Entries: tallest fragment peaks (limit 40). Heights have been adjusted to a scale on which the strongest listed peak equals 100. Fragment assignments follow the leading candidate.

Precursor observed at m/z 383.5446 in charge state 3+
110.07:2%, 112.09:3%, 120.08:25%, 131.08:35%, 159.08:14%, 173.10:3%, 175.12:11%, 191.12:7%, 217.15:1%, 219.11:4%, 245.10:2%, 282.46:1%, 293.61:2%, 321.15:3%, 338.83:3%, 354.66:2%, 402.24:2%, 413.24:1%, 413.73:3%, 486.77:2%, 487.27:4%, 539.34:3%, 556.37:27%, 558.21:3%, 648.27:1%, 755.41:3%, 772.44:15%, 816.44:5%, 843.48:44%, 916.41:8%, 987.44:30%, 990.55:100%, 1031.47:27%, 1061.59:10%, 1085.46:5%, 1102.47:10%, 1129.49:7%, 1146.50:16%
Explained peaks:
| m/z | ion |
|---|---|
| 112.09 | immonium R-NH3 |
| 120.08 | immonium F |
| 131.08 | a2 |
| 159.08 | b2 |
| 175.12 | y1 |
| 191.12 | int AF-CO |
| 219.11 | int AF |
| 413.24 | y7-H2O++ |
| 413.73 | y7-NH3++ |
| 486.77 | y8-H2O++ |
| 487.27 | y8-NH3++ |
| 539.34 | y4-NH3 |
| 556.37 | y4 |
| 755.41 | y6-NH3 |
| 772.44 | y6 |
| 843.48 | y7 |
| 990.55 | y8 |
| 1061.59 | y9 |
Best hit: SAFASEPRKR
Confidence in the match: 0.99
Elemental formula: C49H81N17O15; Backbone bonds with an ion: 6 of 9; Protein: RNA polymerase II-associated protein 1 (RPAP1, Q9BWH6); Species: Homo sapiens; Neutral mass: 1147.612 Da; Order not shown by the fragments: S5-E6, P7-K9

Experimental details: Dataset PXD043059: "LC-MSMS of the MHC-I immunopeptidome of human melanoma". Organism: Homo sapiens. Conditions of this sample: extract: MHC class I immunoprecipitated peptides. There was no protease digestion in this experiment. The instrument in this experiment was orbitrap.